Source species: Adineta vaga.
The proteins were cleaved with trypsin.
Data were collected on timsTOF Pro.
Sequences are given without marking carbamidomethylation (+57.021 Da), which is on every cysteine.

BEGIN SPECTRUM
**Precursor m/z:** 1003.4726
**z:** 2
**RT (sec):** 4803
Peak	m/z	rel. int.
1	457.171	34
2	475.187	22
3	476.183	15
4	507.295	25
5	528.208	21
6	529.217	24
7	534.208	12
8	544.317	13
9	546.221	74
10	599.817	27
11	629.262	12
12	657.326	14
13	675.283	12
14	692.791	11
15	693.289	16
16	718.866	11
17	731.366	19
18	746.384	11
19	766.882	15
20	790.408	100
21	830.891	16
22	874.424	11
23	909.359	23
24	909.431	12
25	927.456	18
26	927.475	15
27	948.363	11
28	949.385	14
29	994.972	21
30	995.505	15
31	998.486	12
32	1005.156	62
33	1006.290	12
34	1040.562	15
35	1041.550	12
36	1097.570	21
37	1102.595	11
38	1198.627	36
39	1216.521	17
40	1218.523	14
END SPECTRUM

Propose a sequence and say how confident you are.
(-17.03)-QFSEAFDTGLHPADFVNK
Match probability: 99%

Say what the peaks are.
{"b4-H2O": 457.171, "b4": 475.187, "y4": 507.295, "b5-H2O": 528.208, "b5": 546.221, "y11(2+)": 599.817, "y12(2+)": 657.326, "b6-H2O": 675.283, "b6": 693.289, "y7": 790.408, "y15(2+)": 830.891, "y16(2+)": 874.424, "b8": 909.359, "y8": 927.475, "b9-H2O": 948.363, "parent-NH3(2+)": 994.972, "y9": 1040.562, "y10": 1097.570, "y11": 1198.627, "b11": 1216.521}

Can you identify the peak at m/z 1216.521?
Identity of m/z 1216.521: b11 - the first 11 residues (QFSEAFDTGLH), charge 1+.

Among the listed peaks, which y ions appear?
y4, y7, y8, y9, y10, y11, y12, y15 and y16.

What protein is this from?
ATP citrate synthase (JYZ213_LOCUS29610, A0A815A435, Adineta steineri), residues 951 to 968 (shared; other genes: 6).

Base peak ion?
The ion y7 accounts for m/z 790.408: the last 7 residues (PADFVNK), charge 1+.